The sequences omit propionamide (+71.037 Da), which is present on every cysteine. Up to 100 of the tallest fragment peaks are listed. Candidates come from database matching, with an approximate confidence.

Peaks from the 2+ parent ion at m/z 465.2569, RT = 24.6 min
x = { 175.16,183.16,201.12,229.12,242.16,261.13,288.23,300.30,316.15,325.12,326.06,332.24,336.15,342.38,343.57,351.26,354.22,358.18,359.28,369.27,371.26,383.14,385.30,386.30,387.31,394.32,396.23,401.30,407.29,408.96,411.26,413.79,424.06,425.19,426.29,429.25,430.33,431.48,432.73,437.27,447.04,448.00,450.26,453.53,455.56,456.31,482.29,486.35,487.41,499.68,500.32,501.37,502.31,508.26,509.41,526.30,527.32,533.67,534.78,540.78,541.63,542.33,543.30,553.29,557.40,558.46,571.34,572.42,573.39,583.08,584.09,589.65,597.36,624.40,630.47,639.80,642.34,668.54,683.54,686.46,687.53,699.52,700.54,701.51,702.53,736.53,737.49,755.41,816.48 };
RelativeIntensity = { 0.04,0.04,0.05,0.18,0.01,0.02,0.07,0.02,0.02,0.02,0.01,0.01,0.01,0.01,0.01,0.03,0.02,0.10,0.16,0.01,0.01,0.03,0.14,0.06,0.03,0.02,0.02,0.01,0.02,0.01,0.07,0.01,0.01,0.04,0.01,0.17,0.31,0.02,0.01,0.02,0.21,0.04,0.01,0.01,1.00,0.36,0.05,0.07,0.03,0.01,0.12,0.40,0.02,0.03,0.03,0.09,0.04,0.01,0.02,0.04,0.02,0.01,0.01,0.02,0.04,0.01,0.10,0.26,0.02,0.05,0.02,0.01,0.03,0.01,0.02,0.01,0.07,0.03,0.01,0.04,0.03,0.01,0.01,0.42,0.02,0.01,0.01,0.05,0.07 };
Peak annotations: 175.16 = y1; 201.12 = a2; 229.12 = b2; 288.23 = y2; 351.26 = y7++; 358.18 = b3; 359.28 = y3; 411.26 = b4-H2O; 429.25 = b4; 430.33 = y4; 431.48 = y4 isotope; 456.31 = precursor-H2O++; 482.29 = b5-H2O; 500.32 = b5; 501.37 = y5; 502.31 = y5 isotope; 553.29 = b6-H2O; 571.34 = b6; 572.42 = y6; 573.39 = y6 isotope; 642.34 = b7; 701.51 = y7; 702.53 = y7 isotope; 755.41 = b8; 816.48 = y8
Rank 1: LDEAAAAIR 99%
Modified residues: none | Calculated monoisotopic mass: 928.4978 Da | Error: +1.6 ppm | Bonds covered: 8 of 8 | Order taken from the database: none

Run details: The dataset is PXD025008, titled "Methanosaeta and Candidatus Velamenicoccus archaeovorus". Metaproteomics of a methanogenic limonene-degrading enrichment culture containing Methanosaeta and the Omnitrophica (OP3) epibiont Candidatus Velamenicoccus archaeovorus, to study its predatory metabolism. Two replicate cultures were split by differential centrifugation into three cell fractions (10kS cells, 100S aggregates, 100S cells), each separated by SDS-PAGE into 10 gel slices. The sample: run type: fraction series; organism: Methanosaeta and Candidatus Velamenicoccus archaeovorus (enrichment culture); material: cells; medium: methanogenic medium with limonene as carbon source; extract: 10 000 S pellet (10kS cells); fraction: gel slice 10. The digesting enzyme was trypsin. Recorded with CID fragmentation (instrument: LTQ Orbitrap Velos). Expect fragment mass errors of up to 0.5 m/z.